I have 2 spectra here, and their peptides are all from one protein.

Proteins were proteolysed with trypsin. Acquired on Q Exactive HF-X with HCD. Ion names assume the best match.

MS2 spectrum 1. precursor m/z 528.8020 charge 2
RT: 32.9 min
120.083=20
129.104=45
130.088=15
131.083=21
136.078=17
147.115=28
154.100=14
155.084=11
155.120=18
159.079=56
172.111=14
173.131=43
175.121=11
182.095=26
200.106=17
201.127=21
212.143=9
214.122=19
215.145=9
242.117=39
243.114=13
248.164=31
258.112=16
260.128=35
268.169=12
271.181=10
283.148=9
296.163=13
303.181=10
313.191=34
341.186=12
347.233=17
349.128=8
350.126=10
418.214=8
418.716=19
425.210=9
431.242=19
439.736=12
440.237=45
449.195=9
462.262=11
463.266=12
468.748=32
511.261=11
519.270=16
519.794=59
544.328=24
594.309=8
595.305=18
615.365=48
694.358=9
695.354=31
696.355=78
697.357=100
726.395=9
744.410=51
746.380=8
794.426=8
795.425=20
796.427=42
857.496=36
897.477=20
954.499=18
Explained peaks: 175.121 (y1) | 303.181 (y2) | 431.242 (y3) | 544.328 (y4) | 615.365 (y5) | 744.410 (y6) | 857.496 (y7) | 200.106 (b2) | 313.191 (b3) | 726.395 (y6-H2O) | 182.095 (b2-H2O) | 296.163 (b3-NH3) | 425.210 (b4-NH3) | 172.111 (a2) | 519.794 (prec-H2O++)
Call: QAIEALQQR (99%)

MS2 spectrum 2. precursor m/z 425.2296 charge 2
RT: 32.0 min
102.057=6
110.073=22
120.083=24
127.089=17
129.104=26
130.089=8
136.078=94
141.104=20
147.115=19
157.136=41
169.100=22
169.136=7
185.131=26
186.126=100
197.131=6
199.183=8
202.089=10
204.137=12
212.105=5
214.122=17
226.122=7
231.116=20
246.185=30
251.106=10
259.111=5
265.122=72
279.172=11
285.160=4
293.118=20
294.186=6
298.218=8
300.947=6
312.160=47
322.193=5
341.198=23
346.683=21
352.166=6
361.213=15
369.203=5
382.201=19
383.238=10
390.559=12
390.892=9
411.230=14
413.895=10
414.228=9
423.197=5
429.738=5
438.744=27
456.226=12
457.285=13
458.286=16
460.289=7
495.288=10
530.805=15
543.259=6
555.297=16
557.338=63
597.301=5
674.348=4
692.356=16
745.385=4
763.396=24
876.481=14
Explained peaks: 147.115 (y1) | 246.185 (y2) | 361.213 (y3) | 557.338 (y5) | 279.172 (y5++) | 293.118 (b2) | 129.104 (y1-H2O) | 130.089 (y1-NH3) | 265.122 (a2) | 312.160 (PVD internal) | 411.230 (PVDV internal) | 102.057 (immonium E) | 136.078 (immonium Y)
Call: YEPVDVK (95%)
Probably co-isolated: NVAIIAHVDHGK (3+, m/z 425.24): 204.137 (y2) | 214.122 (b2) | 285.160 (b3) | 341.198 (y3) | 456.226 (y4) | 555.297 (y5) | 692.356 (y6) | 763.396 (y7) | 876.481 (y8)

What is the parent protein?
Single-stranded-DNA-specific exonuclease RecJ (recJ, A0A291KE20, Brochothrix thermosphacta).

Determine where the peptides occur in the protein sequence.
YEPVDVK (683-689), QAIEALQQR (747-755).

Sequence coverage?
16/773 residues (2%).